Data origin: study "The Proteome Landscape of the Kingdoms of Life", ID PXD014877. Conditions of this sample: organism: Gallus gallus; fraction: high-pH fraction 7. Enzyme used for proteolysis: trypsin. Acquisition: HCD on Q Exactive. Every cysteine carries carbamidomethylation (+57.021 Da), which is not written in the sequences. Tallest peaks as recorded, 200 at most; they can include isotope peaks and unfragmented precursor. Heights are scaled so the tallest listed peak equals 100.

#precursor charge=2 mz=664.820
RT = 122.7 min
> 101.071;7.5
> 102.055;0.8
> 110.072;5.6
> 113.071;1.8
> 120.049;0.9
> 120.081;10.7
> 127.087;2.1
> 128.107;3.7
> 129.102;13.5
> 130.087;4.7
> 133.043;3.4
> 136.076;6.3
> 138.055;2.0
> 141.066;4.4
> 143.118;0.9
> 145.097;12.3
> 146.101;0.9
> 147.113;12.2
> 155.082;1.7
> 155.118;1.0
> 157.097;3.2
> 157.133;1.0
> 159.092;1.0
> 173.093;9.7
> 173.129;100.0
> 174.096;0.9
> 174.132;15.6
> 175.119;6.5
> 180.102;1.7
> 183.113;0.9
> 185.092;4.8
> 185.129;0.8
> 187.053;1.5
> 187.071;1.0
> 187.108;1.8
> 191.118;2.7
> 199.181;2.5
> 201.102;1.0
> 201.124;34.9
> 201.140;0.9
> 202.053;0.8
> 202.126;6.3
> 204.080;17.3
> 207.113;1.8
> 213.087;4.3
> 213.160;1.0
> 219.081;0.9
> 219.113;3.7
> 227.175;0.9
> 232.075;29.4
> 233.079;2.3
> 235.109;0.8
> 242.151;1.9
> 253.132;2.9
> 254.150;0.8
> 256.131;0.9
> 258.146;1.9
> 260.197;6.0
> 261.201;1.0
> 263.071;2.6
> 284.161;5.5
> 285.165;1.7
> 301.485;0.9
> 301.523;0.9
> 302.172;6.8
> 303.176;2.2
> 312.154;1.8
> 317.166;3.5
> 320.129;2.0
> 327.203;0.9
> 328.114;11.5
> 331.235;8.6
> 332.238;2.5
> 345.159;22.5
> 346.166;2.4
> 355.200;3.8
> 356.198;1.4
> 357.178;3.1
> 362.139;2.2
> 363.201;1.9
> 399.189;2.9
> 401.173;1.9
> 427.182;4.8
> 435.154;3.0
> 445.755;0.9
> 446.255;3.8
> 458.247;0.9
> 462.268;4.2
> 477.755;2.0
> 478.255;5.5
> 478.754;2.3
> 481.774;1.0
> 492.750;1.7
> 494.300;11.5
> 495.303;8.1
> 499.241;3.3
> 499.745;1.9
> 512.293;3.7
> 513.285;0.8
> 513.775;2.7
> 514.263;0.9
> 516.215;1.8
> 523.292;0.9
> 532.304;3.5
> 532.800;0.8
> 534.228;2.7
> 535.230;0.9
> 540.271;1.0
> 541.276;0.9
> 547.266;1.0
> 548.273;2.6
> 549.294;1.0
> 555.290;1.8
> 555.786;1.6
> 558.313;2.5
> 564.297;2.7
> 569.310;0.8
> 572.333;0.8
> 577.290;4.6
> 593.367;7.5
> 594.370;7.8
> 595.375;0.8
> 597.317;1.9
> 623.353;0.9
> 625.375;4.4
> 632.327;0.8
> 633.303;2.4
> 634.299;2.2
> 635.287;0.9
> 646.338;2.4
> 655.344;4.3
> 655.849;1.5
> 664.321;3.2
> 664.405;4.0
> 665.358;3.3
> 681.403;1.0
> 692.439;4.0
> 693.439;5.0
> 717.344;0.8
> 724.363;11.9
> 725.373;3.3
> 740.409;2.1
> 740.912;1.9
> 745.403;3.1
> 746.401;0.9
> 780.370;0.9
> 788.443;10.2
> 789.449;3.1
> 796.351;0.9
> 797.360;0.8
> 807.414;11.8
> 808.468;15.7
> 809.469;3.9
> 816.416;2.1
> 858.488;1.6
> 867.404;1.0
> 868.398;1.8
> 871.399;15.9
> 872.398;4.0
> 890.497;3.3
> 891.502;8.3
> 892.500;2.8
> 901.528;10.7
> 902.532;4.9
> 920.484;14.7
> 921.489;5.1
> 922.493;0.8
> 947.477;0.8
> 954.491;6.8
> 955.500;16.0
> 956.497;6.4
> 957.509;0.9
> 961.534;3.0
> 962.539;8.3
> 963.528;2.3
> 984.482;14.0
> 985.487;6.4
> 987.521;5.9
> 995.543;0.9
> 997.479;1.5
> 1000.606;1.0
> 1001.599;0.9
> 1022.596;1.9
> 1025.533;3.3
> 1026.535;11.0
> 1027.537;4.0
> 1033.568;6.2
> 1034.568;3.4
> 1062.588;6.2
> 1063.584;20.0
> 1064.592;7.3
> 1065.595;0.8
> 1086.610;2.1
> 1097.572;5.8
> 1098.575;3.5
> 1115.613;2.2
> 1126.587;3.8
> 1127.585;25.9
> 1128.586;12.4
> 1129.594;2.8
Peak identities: 232.075 -> b2+; 345.159 -> b3+; 204.080 -> a2+; 871.399 -> y7+; 920.484 -> y8-CH4SO+; 984.482 -> y8+; 724.363 -> y6+; 120.081 -> imm F; 175.119 -> y1+; 985.487 -> y8+ isotope; 1033.568 -> y9-CH4SO+; 1097.572 -> y9+; 921.489 -> y8-CH4SO+ isotope; 577.290 -> y5+; 462.268 -> y4+; 872.398 -> y7+ isotope; 317.166 -> a3+; 1098.575 -> y9+ isotope; 133.043 -> a1+; 1034.568 -> y9-CH4SO+ isotope; 346.166 -> b3+ isotope; 233.079 -> b2+ isotope; 363.201 -> y3+; 492.750 -> y8++; 458.247 -> b4+; 922.493 -> y8-CH4SO+ 2nd isotope
Sequences that fit: {"CAIIM[+15.9949]FDVTSR": 0.99}
Modifications: oxidation on M5; Formula: C56H93N15O18S2; Theoretical neutral mass: 1327.6264 Da; Explained intensity: 21%; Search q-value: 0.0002; Neutral mass: 1327.625 Da; Cleavage: one end was not made by the enzyme; Order not shown by the fragments: C1-A2, T9-S10